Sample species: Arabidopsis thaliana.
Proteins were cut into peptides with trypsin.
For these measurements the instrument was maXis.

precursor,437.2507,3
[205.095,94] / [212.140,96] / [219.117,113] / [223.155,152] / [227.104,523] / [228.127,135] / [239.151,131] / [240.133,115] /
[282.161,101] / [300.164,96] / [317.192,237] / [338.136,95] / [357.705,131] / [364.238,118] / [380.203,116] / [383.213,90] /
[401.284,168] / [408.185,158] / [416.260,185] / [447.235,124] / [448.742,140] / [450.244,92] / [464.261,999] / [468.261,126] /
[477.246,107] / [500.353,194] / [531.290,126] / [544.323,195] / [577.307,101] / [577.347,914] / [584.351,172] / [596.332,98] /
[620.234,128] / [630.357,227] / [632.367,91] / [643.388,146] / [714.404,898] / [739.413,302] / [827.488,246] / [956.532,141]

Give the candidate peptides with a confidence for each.
KQPEIHLFAAR, 99%

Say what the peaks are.
464.26  y4
577.35  y5
714.40  y6
227.10  internal PE
827.49  y7
317.19  y3
956.53  y8
239.15  b2-H2O
357.71  y6²⁺
447.24  y4-NH3
240.13  b2-NH3
477.25  internal PEIH
300.16  y3-NH3